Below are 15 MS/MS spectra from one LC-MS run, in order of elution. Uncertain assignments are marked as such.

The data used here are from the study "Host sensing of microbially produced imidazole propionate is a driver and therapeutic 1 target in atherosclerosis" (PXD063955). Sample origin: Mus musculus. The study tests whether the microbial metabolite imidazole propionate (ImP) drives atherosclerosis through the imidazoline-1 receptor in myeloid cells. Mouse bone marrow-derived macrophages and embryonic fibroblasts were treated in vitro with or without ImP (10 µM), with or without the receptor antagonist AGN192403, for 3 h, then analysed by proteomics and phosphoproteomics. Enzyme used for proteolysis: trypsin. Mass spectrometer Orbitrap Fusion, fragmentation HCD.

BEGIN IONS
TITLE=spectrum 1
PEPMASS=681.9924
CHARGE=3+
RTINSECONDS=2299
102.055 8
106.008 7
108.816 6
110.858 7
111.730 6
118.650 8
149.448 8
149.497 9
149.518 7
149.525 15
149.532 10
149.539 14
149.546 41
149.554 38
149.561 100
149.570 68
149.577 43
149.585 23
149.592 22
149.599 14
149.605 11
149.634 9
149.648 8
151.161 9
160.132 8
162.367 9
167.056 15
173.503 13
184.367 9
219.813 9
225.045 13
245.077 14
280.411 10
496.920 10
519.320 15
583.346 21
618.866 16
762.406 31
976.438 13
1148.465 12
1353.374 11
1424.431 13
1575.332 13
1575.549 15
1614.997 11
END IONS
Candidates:
  [TMTpro]-K[TMTpro]GQ[Deamidated]GGAGAGDDEEED - medium, 70%
What each peak is: 102.055 imm E, 245.077 y2-H2O, 519.320 b5++, 583.346 b7++, 618.866 b8++, 762.406 b11++

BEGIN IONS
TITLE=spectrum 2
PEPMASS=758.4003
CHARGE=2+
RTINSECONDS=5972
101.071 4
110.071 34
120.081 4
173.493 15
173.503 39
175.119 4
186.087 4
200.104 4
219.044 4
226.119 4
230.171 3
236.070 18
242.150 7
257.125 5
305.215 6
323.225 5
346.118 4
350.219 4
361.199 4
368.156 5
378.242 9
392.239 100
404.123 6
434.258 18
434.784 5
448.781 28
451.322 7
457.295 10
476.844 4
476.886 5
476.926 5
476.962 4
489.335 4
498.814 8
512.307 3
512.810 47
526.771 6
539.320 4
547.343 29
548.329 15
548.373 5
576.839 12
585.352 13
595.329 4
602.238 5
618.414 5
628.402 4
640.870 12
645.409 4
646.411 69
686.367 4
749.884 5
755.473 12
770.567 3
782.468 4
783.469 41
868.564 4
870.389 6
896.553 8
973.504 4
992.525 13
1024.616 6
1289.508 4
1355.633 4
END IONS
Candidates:
  [TMTpro]-EIVHIQAGQC[Carbamidomethyl]G - low, 50%
  [TMTpro]-EIVHLQAGQC[Carbamidomethyl]G - low, 50%
Mass alone cannot separate the I and L versions.
What each peak is for the leading candidate: 101.071 imm Q, 110.071 imm H, 186.087 int. GQ, 200.104 int. QA, 236.070 y2, 242.150 int. IQ, 257.125 int. QAG, 305.215 whole tag, 346.118 y3-H2O, 350.219 int. IVH, 404.123 y4-NH3, 434.258 b1, 448.781 b5++, 512.810 b6++, 539.320 b7-H2O++, 547.343 b2, 548.329 b7++, 576.839 b8++, 618.414 a3, 628.402 b3-H2O, 640.870 b9++, 646.411 b3, 749.884 precursor-NH3++, 755.473 a4, 783.469 b4, 868.564 a5, 870.389 y8, 896.553 b5, 1024.616 b6

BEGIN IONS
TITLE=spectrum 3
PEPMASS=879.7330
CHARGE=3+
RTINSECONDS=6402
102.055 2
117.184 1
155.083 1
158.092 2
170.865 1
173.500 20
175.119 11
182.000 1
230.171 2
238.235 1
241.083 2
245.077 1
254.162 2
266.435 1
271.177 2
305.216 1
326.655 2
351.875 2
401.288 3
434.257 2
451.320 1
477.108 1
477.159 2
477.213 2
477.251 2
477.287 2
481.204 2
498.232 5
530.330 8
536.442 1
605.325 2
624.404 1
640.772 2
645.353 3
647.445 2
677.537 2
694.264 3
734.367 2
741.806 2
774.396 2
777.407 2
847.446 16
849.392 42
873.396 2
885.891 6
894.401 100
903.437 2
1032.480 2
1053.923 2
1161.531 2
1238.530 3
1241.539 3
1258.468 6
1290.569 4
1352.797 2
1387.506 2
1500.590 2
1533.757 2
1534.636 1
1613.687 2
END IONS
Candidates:
  [TMTpro]-GGGEEDPREDEEEEEDELLR isolated at M+1 - high, 99%
PTMs: a TMTpro tag on the N-terminus
Explained intensity: 68%
From protein: Putative GTP-binding protein 6 (Gtpbp6, Q3U6U5)
What each peak is: 102.055 imm E, 158.092 y1-NH3, 175.119 y1, 245.077 int. ED, 254.162 int. PR, 271.177 y2-NH3, 305.216 whole tag, 401.288 y3, 498.232 int. EDPR, 530.330 y4, 605.325 b4, 645.353 y5, 734.367 b5, 774.396 y6, 849.392 b6, 873.396 precursor-H2O+++, 885.891 y14-NH3++, 894.401 y14++, 903.437 y7, 1032.480 y8, 1053.923 b16++, 1161.531 y9, 1290.569 y10, 1534.636 y12

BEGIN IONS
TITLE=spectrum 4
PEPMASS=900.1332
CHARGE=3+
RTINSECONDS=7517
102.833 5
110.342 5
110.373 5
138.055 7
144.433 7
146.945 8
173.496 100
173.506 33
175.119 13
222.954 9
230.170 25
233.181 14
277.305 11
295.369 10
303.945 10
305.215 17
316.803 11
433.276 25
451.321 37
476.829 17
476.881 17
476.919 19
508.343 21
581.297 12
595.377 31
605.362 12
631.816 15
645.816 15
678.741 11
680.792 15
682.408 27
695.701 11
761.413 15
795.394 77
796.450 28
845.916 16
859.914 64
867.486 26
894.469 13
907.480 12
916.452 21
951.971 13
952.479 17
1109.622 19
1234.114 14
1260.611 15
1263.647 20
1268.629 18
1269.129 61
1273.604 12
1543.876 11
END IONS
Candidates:
  [TMTpro]-QAQQ[Deamidated]ERDELADEIANSSGK[TMTpro] - low, 55%
  [TMTpro]-QAQ[Deamidated]QERDELADEIANSSGK[TMTpro] - low, 40%
Too few site-determining ions to place the modification firmly.
From protein: Myosin-9 (Myh9, Q8VDD5)
What each peak is for the leading candidate: 305.215 whole tag, 433.276 b1, 451.321 y1, 508.343 y2, 581.297 b7++, 595.377 y3, 645.816 b8++, 682.408 y4, 761.413 b4, 795.394 b11++, 796.450 y5, 859.914 b12++, 867.486 y6, 894.469 precursor-NH3+++, 916.452 b13++, 951.971 b14++, 952.479 b14++ 13C, 1109.622 y8, 1273.604 b8-NH3

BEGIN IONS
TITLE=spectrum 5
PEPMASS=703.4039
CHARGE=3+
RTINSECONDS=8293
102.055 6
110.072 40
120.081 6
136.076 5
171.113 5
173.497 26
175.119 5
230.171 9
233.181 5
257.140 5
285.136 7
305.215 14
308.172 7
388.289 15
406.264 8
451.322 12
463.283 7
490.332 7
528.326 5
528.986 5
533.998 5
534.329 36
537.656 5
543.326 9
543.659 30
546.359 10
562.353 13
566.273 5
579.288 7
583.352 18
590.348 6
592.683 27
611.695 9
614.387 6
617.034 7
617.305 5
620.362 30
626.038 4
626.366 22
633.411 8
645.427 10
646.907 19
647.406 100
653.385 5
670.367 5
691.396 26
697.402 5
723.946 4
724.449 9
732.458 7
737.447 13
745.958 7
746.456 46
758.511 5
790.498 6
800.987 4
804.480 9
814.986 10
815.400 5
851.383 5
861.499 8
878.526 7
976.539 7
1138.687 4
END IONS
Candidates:
  [TMTpro]-TGVELGK[TMTpro]PTHFTVN - high, 99%
PTMs: a TMTpro tag on the N-terminus and a TMTpro tag on K7
Error: -1.1 ppm
Explained intensity: 42%
From protein: Filamin-A (Flna, Q8BTM8)
What each peak is: 102.055 imm E, 110.072 imm H, 120.081 imm F, 305.215 whole tag, 406.264 b1, 463.283 b2, 562.353 b3, 617.305 y5, 647.406 b7++, 691.396 b4, 697.402 precursor-H2O+++, 732.458 int. ELGK[TMTpro], 737.447 b9-H2O++, 746.456 b9++, 804.480 b5, 814.986 b10++, 815.400 y7, 861.499 b6

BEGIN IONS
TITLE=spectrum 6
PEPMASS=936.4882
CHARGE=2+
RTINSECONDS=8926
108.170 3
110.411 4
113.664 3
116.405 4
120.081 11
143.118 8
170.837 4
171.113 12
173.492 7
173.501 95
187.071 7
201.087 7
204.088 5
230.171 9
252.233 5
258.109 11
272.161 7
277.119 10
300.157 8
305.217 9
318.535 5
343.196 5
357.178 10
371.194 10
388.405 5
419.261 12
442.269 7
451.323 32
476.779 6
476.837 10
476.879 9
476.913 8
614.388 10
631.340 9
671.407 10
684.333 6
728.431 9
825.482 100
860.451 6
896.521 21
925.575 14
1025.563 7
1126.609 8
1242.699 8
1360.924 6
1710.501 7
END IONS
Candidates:
  VAEGIFETEAPGGYK[TMTpro] - high, 99%
PTMs: a TMTpro tag on K15
Error: -1.0 ppm
Explained intensity: 54%
From protein: Glyoxalase domain-containing protein 4 (Glod4, Q9CPV4)
What each peak is: 120.081 imm F, 143.118 a2, 171.113 b2, 187.071 int. EG, 201.087 int. AE, 258.109 int. AEG, 272.161 a3, 277.119 int. FE, 300.157 b3, 305.217 whole tag, 357.178 b4, 371.194 int. AEGI, 451.323 y1, 614.388 y2, 671.407 y3, 728.431 y4, 825.482 y5, 896.521 y6, 1025.563 y7, 1126.609 y8

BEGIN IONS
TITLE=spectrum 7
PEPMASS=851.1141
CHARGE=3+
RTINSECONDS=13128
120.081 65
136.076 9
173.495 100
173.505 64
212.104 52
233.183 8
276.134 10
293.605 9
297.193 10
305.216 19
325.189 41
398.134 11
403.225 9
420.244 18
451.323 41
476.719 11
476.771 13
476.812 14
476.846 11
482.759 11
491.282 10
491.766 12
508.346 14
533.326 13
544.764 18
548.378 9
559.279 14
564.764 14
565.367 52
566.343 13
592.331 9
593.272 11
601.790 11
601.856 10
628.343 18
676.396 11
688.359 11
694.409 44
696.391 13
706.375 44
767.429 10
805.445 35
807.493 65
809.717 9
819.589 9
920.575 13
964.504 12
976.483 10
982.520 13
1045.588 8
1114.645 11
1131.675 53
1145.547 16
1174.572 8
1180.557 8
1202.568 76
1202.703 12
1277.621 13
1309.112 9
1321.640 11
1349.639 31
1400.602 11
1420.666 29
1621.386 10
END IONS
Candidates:
  [TMTpro]-DATNVGD[Dehydrated]EGGFAPNILENK[TMTpro] - medium, 75%
  [TMTpro]-DATNVGDE[Dehydrated]GGFAPNILENK[TMTpro] - very low, 15%
Too few site-determining ions to place the modification firmly.
From protein: Alpha-enolase (Eno1, P17182)
What each peak is for the leading candidate: 120.081 imm F, 212.104 int. PN, 276.134 int. GFA, 305.216 whole tag, 325.189 int. PNI, 420.244 b1, 451.323 y1, 491.282 b2, 565.367 y2, 566.343 y7++, 592.331 b3, 601.856 y8++, 676.396 y3-H2O, 688.359 b4-H2O, 694.409 y3, 706.375 b4, 805.445 b5, 807.493 y4, 920.575 y5, 1114.645 y7-NH3, 1131.675 y7, 1145.547 b9, 1174.572 a10, 1202.568 b10, 1202.703 y8, 1321.640 a11, 1349.639 b11, 1420.666 b12

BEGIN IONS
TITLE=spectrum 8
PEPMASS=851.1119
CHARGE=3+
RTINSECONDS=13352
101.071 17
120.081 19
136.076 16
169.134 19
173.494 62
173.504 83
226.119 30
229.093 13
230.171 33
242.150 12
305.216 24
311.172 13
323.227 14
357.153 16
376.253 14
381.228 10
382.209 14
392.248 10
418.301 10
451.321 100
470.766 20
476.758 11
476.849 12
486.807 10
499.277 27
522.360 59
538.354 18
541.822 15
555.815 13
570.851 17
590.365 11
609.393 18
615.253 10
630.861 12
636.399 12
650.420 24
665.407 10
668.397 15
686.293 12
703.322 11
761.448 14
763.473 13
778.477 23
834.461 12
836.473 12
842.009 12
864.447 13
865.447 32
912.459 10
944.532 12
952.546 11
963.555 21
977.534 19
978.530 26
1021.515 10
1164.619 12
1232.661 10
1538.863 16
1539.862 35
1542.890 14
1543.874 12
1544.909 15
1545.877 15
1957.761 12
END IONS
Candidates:
  NNQFQALLQYGDPVNAQQAK[TMTpro] - fairly high, 90%
PTMs: a TMTpro tag on K20
Error: -0.5 ppm
Explained intensity: 34%
From protein: Polypyrimidine tract-binding protein 2 (Ptbp2, Q91Z31)
What each peak is: 101.071 imm Q, 120.081 imm F, 136.076 imm Y, 229.093 b2, 305.216 whole tag, 311.172 int. PVN, 357.153 b3, 381.228 y4-NH3++, 382.209 int. PVNA, 451.321 y1, 522.360 y2, 615.253 b5-NH3, 650.420 y3, 686.293 b6-NH3, 703.322 b6, 761.448 y4-NH3, 778.477 y4, 912.459 b8-NH3, 963.555 y6

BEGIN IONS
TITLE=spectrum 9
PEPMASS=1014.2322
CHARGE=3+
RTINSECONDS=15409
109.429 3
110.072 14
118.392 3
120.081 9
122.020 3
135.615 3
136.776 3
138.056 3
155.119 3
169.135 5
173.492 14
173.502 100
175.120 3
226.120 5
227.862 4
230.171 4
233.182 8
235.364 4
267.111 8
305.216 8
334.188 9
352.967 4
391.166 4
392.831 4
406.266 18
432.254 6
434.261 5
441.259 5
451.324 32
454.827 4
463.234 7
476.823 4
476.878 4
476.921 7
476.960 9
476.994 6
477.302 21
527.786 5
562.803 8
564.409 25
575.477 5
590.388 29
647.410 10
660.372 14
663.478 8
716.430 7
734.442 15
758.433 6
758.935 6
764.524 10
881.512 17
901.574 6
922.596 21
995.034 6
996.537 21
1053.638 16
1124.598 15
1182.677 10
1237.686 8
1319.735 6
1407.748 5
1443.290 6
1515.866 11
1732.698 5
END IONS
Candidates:
  [TMTpro]-TAIGSFN[Deamidated]GALSTVPVHEMGTTVIK[TMTpro] isolated at M+1 - fairly high, 90%
PTMs: a TMTpro tag on the N-terminus, deamidation on N7 and a TMTpro tag on K24
Explained intensity: 60%
What each peak is: 110.072 imm H, 120.081 imm F, 267.111 int. HE, 305.216 whole tag, 334.188 int. PVH, 391.166 int. FN[Deamidated]GA, 406.266 b1, 451.324 y1, 463.234 int. PVHE, 477.302 b2, 564.409 y2, 590.388 b3, 647.410 b4, 660.372 y9++, 663.478 y3, 716.430 b5-H2O, 734.442 b5, 758.433 y11++, 758.935 y11++ 13C, 764.524 y4, 881.512 b6, 922.596 y6, 996.537 b7, 1053.638 y7, 1124.598 b9, 1182.677 y8, 1237.686 b10, 1319.735 y9, 1407.748 b12-H2O, 1515.866 y11

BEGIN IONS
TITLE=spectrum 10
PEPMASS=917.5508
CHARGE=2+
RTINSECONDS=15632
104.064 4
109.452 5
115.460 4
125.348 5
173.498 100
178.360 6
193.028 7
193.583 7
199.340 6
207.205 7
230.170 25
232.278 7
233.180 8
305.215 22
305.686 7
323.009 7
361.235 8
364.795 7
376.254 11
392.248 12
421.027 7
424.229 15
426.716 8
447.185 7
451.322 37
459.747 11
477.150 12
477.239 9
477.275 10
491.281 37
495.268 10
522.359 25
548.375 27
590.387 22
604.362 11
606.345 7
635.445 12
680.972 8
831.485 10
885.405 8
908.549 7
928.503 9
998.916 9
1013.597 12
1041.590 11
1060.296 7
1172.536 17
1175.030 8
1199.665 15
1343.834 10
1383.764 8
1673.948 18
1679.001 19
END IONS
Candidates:
  [TMTpro]-ADLINN[Ammonia-loss]LGTIAK[TMTpro] - medium, 65%
  [TMTpro]-ADLIN[Ammonia-loss]NLGTIAK[TMTpro] - very low, 5%
Too few site-determining ions to place the modification firmly.
What each peak is for the leading candidate: 305.215 whole tag, 376.254 b1, 451.322 y1, 491.281 b2, 522.359 y2, 604.362 b3, 635.445 y3, 831.485 b5, 908.549 precursor-H2O++, 928.503 b6, 1013.597 a7, 1041.590 b7, 1199.665 b9, 1343.834 y10, 1383.764 b11

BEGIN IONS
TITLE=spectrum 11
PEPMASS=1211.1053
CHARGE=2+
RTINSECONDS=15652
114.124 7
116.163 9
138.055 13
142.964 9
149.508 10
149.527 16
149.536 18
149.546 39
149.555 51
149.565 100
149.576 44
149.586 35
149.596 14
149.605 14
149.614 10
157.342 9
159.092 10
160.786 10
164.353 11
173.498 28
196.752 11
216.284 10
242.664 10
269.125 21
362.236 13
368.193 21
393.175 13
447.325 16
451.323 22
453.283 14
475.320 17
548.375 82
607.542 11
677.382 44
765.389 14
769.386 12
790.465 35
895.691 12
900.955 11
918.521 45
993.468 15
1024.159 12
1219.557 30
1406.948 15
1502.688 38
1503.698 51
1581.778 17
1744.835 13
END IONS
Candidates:
  [TMTpro]-GLSDLQPWPEQMAIAC[Carbamidomethyl]GSR isolated at M+1 - fairly high, 90%
PTMs: a TMTpro tag on the N-terminus and carbamidomethylation on C16
Explained intensity: 29%
From protein: Dolichyl-phosphate beta-glucosyltransferase (Alg5, Q9DB25)
What each peak is: 159.092 imm W, 362.236 b1, 447.325 a2, 475.320 b2, 677.382 b4, 790.465 b5, 918.521 b6, 993.468 y9, 1219.557 y11, 1502.688 y13, 1503.698 y13 13C

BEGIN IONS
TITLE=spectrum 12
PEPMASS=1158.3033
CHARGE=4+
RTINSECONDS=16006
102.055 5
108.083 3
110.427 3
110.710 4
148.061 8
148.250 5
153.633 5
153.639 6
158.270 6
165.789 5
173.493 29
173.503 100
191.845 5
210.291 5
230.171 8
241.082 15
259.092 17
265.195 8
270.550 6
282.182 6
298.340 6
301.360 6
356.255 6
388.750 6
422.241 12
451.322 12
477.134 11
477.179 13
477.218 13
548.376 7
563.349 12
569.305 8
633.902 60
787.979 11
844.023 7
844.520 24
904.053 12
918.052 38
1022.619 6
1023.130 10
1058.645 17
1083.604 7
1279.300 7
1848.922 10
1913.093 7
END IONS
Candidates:
  [TMTpro]-SISEIK[TMTpro]PPNLFPLAPQEITHC[Carbamidomethyl]HDEDDDEEEEEEE isolated at M+1 - low, 60%
What each peak is: 102.055 imm E, 148.061 y1, 259.092 y2-H2O, 282.182 int. PLA, 422.241 int. PPNL, 633.902 b6++, 787.979 b9++, 844.520 b10++, 918.052 b11++, 1023.130 b13++, 1058.645 b14++

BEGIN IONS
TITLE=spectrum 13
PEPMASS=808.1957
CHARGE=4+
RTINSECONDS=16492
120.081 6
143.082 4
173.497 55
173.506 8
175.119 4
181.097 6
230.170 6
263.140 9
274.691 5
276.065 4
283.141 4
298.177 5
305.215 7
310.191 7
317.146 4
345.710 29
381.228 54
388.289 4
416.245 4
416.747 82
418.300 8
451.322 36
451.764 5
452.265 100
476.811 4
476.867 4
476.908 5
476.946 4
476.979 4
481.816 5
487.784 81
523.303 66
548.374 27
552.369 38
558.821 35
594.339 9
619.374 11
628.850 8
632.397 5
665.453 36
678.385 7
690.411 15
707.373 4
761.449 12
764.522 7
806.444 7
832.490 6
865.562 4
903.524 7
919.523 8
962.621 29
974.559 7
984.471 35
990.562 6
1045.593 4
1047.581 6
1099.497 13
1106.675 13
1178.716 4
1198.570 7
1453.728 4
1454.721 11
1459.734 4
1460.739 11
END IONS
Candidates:
  [TMTpro]-ATAAAAAAAAAASVASASSSSTAGSPTVLTK[TMTpro] isolated at M+1 - fairly high, 90%
PTMs: a TMTpro tag on the N-terminus and a TMTpro tag on K31
Explained intensity: 24%
From protein: Inner centromere protein (Incenp, Q9WU62)
What each peak is: 298.177 int. PTV, 305.215 whole tag, 317.146 int. ASAS, 451.322 y1, 481.816 y6++, 552.369 y2, 619.374 b4, 665.453 y3, 690.411 b5, 761.449 b6, 764.522 y4, 832.490 b7, 865.562 y5, 903.524 b8, 962.621 y6, 974.559 b9, 1045.593 b10, 1106.675 y8

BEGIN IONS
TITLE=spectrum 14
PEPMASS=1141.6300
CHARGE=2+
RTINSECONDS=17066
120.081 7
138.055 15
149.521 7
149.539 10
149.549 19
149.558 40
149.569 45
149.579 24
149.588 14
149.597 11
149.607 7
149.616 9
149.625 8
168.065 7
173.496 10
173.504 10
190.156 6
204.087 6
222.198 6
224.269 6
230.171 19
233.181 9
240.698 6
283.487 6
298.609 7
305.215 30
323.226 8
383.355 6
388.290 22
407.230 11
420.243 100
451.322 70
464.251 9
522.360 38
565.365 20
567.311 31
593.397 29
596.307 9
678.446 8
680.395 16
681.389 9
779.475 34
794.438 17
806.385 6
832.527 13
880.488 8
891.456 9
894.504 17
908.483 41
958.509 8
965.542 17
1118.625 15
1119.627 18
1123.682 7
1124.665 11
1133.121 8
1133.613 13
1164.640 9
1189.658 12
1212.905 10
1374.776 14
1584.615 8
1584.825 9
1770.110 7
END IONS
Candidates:
  [TMTpro]-N[Deamidated]FINNPLAQADWAAK[TMTpro] - high, 99%
PTMs: a TMTpro tag on the N-terminus, deamidation on N1 and a TMTpro tag on K15
Error: +4.5 ppm
Explained intensity: 53%
From protein: Myosin-9 (Myh9, Q8VDD5)
What each peak is: 120.081 imm F, 305.215 whole tag, 420.243 b1, 451.322 y1, 522.360 y2, 567.311 b2, 593.397 y3, 596.307 int. PLAQAD, 680.395 b3, 779.475 y4, 794.438 b4, 880.488 a5, 891.456 b5-NH3, 894.504 y5, 908.483 b5, 965.542 y6, 1118.625 b7, 1119.627 b7 13C, 1133.121 precursor-NH3++, 1164.640 y8, 1189.658 b8, 1374.776 y10

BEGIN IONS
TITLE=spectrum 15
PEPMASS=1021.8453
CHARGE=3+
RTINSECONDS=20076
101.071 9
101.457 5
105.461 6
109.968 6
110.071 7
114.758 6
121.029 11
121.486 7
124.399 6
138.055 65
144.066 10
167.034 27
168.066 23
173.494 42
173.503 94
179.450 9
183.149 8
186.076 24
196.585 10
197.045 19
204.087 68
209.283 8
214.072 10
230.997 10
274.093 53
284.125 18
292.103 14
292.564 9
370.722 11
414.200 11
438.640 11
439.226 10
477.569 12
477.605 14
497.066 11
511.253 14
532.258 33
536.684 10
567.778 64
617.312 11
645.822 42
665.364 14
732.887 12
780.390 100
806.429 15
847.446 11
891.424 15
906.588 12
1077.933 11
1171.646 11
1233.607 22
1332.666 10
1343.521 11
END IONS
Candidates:
  [TMTpro]-SLC[Carbamidomethyl]DPGEAVGLLAAQSIGEPSTQMTLN - low, 60%
What each peak is: 101.071 imm Q, 665.364 b3, 780.390 b4, 891.424 y8, 1233.607 b9